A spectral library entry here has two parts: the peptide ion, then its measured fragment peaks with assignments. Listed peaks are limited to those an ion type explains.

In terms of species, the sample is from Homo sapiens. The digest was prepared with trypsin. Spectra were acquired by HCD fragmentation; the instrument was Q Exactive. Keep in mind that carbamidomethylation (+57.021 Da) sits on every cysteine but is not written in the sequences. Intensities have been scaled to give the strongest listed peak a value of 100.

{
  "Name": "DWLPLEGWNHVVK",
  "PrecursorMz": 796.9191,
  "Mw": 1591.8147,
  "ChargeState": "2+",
  "ions": [[159.093, 8, "imm(W)"], [183.150, 26, "LP-CO internal"], [211.145, 18, "LP internal"], [246.183, 7, "y2"], [274.121, 48, "a2"], [284.104, 17, "b2-H2O"], [302.115, 95, "b2"], [415.201, 6, "b3"], [482.307, 8, "y4"], [589.823, 43, "y10 2+"], [596.360, 5, "y5"], [646.366, 9, "y11 2+"], [839.458, 20, "y7"], [950.490, 5, "y8-H2O"], [968.501, 25, "y8"], [1081.585, 12, "y9"], [1160.634, 4, "y10-H2O"], [1161.611, 10, "y10-NH3"], [1178.640, 100, "y10"]]
}
Est. probability: 99%

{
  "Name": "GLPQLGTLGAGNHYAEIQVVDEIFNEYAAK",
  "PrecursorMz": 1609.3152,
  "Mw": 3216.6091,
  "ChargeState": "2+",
  "ions": [[226.120, 66, "PQ internal"], [289.189, 31, "y3"], [339.205, 31, "LPQ internal"], [396.227, 26, "b4"], [452.253, 67, "y4"], [481.318, 11, "a5"], [509.311, 22, "b5"], [581.297, 31, "y5"], [649.372, 12, "b7-H2O"], [667.385, 15, "b7"], [695.341, 47, "y6"], [762.458, 20, "b8-H2O"], [780.469, 16, "b8"], [842.411, 67, "y7"], [908.527, 12, "b10"], [955.496, 26, "y8"], [1084.539, 54, "y9"], [1199.570, 47, "y10"], [1216.652, 27, "b13"], [1219.599, 10, "y22 2+"], [1298.637, 47, "y11"], [1355.179, 20, "y25 2+"], [1379.720, 30, "b14"], [1397.706, 24, "y12"], [1411.717, 20, "y26 2+"], [1450.764, 21, "b15"], [1508.724, 11, "y13-NH3"], [1515.266, 11, "y28-H2O 2+"], [1515.765, 29, "y28-NH3 2+"], [1524.272, 100, "y28 2+"], [1527.773, 10, "b29-NH3 2+"], [1579.796, 27, "b16"], [1600.320, 32, "parent-H2O 2+"], [1600.819, 95, "parent-NH3 2+"], [1638.852, 21, "y14"], [1692.889, 32, "b17"], [1767.901, 18, "y15"], [1820.947, 22, "b18"], [1838.934, 29, "y16"], [1920.021, 24, "b19"], [2002.015, 28, "y17"], [2019.093, 25, "b20"], [2134.122, 27, "b21"], [2139.068, 17, "y18"], [2263.159, 15, "b22"], [2310.132, 23, "y20"], [2376.237, 24, "b23"], [2381.167, 9, "y21"], [2438.177, 37, "y22"], [2523.302, 12, "b24"], [2709.308, 14, "y25"]]
}
Est. probability: 99%

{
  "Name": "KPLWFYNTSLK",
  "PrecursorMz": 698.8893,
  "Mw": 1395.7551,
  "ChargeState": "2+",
  "ions": [[147.114, 83, "y1"], [159.093, 22, "imm(W)"], [226.157, 37, "b2"], [260.199, 27, "y2"], [321.231, 40, "b3-H2O"], [339.245, 22, "b3"], [634.844, 25, "y10 2+"], [672.396, 62, "b5"], [689.887, 57, "parent-H2O 2+"], [725.387, 40, "y6"], [872.460, 64, "y7"], [1058.536, 100, "y8"], [1137.581, 26, "b9"], [1171.621, 53, "y9"], [1251.662, 22, "y10-NH3"], [1268.676, 84, "y10"]]
}
Est. probability: 99%